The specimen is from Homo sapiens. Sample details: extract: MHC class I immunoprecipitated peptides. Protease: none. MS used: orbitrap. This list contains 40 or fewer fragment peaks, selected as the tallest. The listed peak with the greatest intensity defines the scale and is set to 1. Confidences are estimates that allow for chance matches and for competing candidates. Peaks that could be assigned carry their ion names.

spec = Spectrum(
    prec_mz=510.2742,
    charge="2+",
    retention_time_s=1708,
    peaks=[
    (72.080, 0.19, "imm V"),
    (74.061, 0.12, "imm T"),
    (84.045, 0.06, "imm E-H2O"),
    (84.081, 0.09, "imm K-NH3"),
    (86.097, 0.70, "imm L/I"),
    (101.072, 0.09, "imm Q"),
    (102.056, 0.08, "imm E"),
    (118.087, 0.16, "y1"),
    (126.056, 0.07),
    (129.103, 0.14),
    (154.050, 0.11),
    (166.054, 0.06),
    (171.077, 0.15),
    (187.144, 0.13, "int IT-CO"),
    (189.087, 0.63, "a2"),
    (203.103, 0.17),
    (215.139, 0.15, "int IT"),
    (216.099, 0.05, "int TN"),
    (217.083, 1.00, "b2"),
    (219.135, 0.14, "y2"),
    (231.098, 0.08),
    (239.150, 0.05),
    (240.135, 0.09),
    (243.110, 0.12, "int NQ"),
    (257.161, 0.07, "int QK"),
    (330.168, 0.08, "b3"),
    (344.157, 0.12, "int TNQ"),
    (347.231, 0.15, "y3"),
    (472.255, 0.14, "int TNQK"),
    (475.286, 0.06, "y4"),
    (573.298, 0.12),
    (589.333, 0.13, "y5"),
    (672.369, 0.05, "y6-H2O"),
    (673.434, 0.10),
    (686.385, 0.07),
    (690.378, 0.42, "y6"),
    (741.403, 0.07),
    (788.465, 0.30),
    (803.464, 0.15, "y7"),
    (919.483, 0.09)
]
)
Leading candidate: SEITNQKTV
Posterior probability: 99%
Other candidates: -
Modified residues: none; Chemical formula: C42H74N12O17; Calculated mass: 1018.5295 Da; Share of listed intensity explained: 75%; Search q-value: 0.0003